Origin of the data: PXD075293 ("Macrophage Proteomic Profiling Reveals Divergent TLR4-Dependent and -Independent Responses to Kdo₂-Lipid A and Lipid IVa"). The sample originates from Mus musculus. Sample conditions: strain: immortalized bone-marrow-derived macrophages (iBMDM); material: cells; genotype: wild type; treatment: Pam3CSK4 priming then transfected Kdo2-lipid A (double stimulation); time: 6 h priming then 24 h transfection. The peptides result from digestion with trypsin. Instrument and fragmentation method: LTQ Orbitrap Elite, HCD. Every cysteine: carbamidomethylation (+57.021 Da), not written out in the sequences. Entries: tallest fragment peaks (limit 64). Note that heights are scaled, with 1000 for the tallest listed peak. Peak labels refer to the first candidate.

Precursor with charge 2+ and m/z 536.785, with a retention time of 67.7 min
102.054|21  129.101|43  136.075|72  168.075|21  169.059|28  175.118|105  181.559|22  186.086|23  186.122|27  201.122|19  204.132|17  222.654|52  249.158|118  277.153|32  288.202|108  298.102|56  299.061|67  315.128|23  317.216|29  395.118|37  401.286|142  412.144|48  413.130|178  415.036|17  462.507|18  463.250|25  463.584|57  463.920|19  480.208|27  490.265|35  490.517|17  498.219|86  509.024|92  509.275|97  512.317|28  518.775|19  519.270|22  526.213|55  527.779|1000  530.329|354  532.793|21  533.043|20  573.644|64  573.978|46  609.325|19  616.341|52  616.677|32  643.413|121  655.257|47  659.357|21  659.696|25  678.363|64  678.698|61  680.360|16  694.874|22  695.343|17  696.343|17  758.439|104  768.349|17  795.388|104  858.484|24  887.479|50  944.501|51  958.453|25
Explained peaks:
| m/z | ion |
|---|---|
| 175.12 | y1 +R |
| 288.20 | y2 +I |
| 401.29 | y3 +I |
| 530.33 | y4 +E |
| 643.41 | y5 +I |
| 758.44 | y6 +D |
| 887.48 | y7 +E |
| 944.50 | y8 +G |
| 186.09 | b2 +QG |
| 315.13 | b3 +E |
| 512.32 | y4-H2O |
| 168.08 | b2-H2O |
| 169.06 | b2-NH3 |
| 298.10 | b3-NH3 |
| 412.14 | b4-H2O |
| 413.13 | b4-NH3 |
| 526.21 | b5-NH3 |
| 655.26 | b6-NH3 |
| 527.78 | prec-H2O^2 |
| 102.05 | immonium E |
Assignment: QGEDIEIIR (99%)
Modified residues: none; Molecular formula: C45H77N13O17; Explained intensity: 60%; Precursor neutral mass: 1071.555 Da; Residues whose order the peaks leave open: none